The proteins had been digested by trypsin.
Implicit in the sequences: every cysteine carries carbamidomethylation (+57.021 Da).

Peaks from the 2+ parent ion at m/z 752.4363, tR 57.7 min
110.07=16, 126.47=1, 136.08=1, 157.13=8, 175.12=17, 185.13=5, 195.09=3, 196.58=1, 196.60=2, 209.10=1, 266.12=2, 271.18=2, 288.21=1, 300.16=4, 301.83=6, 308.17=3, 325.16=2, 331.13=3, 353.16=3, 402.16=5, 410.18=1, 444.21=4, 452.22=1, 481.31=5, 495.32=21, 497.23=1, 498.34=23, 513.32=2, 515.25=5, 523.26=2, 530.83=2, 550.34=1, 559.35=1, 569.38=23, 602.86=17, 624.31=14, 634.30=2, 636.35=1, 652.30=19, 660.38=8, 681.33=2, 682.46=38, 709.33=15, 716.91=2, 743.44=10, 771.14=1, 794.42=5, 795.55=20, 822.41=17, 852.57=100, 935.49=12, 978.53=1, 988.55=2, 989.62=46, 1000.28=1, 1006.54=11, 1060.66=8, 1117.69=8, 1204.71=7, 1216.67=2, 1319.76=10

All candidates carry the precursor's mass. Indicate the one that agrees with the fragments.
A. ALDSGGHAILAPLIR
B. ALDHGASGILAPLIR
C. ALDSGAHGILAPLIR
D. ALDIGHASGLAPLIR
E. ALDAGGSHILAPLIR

C fits best. Matches among the b and y ions: 23 for A, 20 for B, 28 for C, 16 for D and 18 for E.

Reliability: 0.99
Annotation: imm. H at 110.07, a_2 at 157.13, y_1 at 175.12, b_2 at 185.13, HG internal at 195.09, AH internal at 209.10, GAH internal at 266.12, y_2-NH3 at 271.18, y_2 at 288.21, b_3 at 300.16, HGI internal at 308.17, DSGA internal at 331.13, SGAH internal at 353.16, b_5 at 444.21, y_4-NH3 at 481.31, y_9^2 at 495.32, b_6-H2O at 497.23, y_4 at 498.34, b_6 at 515.25, y_10^2 at 530.83, y_11^2 at 559.35, y_5 at 569.38, y_12^2 at 602.86, a_7 at 624.31, b_7-H2O at 634.30, b_7 at 652.30, y_13^2 at 660.38, a_8 at 681.33, y_6 at 682.46, b_8 at 709.33, y_14^2 at 716.91, p-H2O^2 at 743.44, a_9 at 794.42, y_7 at 795.55, b_9 at 822.41, y_8 at 852.57, b_10 at 935.49, a_11 at 978.53, y_9 at 989.62, b_11 at 1006.54, y_10 at 1060.66, y_11 at 1117.69, y_12 at 1204.71, b_13 at 1216.67, y_13 at 1319.76